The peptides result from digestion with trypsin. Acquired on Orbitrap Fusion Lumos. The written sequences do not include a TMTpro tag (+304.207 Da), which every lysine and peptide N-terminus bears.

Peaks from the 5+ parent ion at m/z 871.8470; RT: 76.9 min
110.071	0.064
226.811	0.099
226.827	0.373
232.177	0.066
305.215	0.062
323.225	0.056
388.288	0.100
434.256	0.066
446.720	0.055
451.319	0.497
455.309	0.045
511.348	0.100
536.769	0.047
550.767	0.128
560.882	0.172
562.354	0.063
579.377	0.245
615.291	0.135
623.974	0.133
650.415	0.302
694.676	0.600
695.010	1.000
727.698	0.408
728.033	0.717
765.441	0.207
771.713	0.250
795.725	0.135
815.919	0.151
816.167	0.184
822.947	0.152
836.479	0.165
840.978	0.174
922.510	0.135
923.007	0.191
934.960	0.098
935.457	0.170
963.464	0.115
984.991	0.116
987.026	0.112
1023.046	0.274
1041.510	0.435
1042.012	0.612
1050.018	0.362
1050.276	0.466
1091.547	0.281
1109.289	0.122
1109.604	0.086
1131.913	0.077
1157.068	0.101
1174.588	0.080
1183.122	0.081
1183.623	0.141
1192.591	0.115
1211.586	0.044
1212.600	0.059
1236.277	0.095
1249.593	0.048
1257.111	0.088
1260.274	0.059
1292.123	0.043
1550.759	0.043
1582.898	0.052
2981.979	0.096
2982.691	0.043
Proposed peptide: ENSQEAHEAIRPSDVNVMAESLKDMEADAQK
Posterior probability: 99%
Modified residues: only the fixed ones
Monoisotopic mass: 4354.1991 Da
Explained intensity: 56%
Bond coverage: 15 of 30
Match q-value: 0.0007
Precursor neutral mass: 4354.199 Da
Ions assigned: 110.071 imm. H, 305.215 tag ion, 434.256 b1, 451.319 y1, 550.767 b7++, 562.354 y2-NH3, 579.377 y2, 615.291 b8++, 650.415 y3, 694.676 b16+++, 695.010 b16+++ M+1, 727.698 b17+++, 728.033 b17+++ M+1, 765.441 y4, 836.479 y5, 922.510 y11++, 923.007 y11++ M+1, 934.960 b14++, 935.457 b14++ M+1, 963.464 b6, 987.026 y12++, 1041.510 b16++, 1042.012 b16++ M+1, 1211.586 y8